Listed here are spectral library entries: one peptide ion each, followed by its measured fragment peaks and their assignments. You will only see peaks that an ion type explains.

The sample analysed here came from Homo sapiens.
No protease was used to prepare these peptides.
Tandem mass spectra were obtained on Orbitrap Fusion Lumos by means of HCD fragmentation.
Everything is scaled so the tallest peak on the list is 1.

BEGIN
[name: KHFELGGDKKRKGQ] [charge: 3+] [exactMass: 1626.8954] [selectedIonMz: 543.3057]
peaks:
* 110.071 -> 0.21 = Imm-H
* 249.134 -> 0.04 = b2-NH3
* 257.139 -> 0.03 = internal-HF-CO
* 266.161 -> 0.11 = b2
* 277.117 -> 0.09 = internal-FE
* 285.134 -> 0.10 = internal-HF
* 364.231 -> 0.04 = y6-NH3++
* 372.745 -> 0.35 = y6++
* 430.257 -> 0.03 = y7++
* 487.281 -> 0.09 = y9++
* 488.295 -> 0.04 = y4
* 500.606 -> 0.69 = y13+++
* 500.940 -> 0.71 = y13+++ isotope
* 537.297 -> 0.08 = precursor-H2O+++
* 537.629 -> 0.20 = precursor-NH3+++
* 537.964 -> 0.32 = precursor-NH3+++ isotope
* 608.344 -> 0.25 = y11++
* 616.387 -> 0.13 = y5
* 673.365 -> 0.10 = y12-NH3++
* 681.877 -> 1.00 = y12++
* 741.898 -> 0.10 = y13-NH3++
* 744.482 -> 0.05 = y6
* 750.406 -> 0.67 = y13++
* 884.425 -> 0.11 = b8
* 973.550 -> 0.11 = y9
* 1215.673 -> 0.08 = y11
END
Conf.: 99%

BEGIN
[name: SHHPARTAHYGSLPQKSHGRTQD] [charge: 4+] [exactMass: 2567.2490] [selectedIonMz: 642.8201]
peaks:
* 110.071 -> 0.26 = Imm-H
* 195.087 -> 0.05 = internal-HG
* 197.103 -> 0.16 = a2
* 225.098 -> 0.96 = b2
* 226.118 -> 0.05 = internal-PQ
* 344.146 -> 0.48 = b3-H2O
* 362.156 -> 0.39 = b3
* 400.687 -> 0.07 = y7++
* 576.274 -> 0.16 = y5
* 577.287 -> 0.44 = y10++
* 586.795 -> 0.25 = y21++++
* 587.046 -> 0.27 = y21++++ isotope
* 621.062 -> 0.06 = y22++++
* 638.570 -> 0.07 = precursor-NH3++++
* 705.858 -> 0.13 = y13++
* 713.331 -> 0.23 = y6
* 736.372 -> 1.00 = y20+++
* 782.060 -> 0.77 = y21+++
* 787.390 -> 0.07 = b7
* 800.364 -> 0.39 = y7
* 858.438 -> 0.05 = b8
* 928.461 -> 0.08 = y8
* 1056.531 -> 0.05 = y9
* 1153.565 -> 0.26 = y10
END
Conf.: 99%